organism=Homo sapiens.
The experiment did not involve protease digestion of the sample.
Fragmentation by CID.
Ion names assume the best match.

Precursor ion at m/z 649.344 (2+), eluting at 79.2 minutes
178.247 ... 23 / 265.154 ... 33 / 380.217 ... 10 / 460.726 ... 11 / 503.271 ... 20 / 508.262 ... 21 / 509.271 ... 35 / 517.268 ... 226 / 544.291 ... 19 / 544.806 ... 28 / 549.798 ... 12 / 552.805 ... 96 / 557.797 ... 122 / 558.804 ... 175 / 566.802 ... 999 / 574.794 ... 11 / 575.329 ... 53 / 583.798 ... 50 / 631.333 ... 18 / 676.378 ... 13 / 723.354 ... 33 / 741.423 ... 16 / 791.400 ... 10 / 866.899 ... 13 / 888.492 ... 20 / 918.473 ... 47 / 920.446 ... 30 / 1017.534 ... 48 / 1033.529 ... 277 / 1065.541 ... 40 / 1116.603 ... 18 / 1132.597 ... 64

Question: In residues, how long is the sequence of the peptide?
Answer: Residue count: 11.

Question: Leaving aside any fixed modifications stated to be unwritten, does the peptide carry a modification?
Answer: None.

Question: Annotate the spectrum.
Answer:
265.154: y2 +VF
723.354: y6
575.329: b5
676.378: b6 +T
791.400: b7 +D
920.446: b8 +E
460.726: b8²⁺
1033.529: b9 +L
517.268: b9²⁺
1132.597: b10 +V
566.802: b10²⁺
508.262: b9-H2O²⁺
557.797: b10-H2O²⁺

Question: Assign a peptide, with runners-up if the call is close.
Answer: {"RTFAVTDELVF": "99%"}

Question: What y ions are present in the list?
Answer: y2 and y6.

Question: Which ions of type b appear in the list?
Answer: b5, b6, b7, b8, b9 and b10.

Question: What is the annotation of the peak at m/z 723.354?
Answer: The peak at m/z 723.354 is assigned to y6, which represents the last 6 residues (TDELVF), charge 1+.

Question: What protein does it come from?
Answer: Coiled-coil domain-containing protein 22 (CCDC22, O60826), residues 534 to 544.